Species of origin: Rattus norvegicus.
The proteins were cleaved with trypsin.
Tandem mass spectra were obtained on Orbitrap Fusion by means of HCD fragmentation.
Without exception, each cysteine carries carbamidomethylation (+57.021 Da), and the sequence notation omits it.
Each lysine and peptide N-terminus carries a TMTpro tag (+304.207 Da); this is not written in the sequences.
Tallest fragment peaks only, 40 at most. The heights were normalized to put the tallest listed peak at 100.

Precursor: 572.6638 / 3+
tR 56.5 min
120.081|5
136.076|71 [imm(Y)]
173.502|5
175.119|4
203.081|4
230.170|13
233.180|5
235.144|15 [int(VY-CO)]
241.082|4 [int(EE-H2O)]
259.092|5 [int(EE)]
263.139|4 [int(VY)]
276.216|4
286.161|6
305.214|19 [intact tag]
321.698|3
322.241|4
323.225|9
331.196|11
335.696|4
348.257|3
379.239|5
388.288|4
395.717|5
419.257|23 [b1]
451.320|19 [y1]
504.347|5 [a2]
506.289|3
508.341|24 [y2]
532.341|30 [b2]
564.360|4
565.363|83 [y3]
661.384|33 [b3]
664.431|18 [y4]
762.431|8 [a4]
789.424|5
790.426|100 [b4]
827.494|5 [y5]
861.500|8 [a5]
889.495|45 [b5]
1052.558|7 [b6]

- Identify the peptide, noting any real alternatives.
  NIEEVYVGGK (prob. 0.99)

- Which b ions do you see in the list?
  b1, b2, b3, b4, b5 and b6.

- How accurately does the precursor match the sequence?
  From the calculated m/z, 572.6656, an error of -3.2 ppm follows.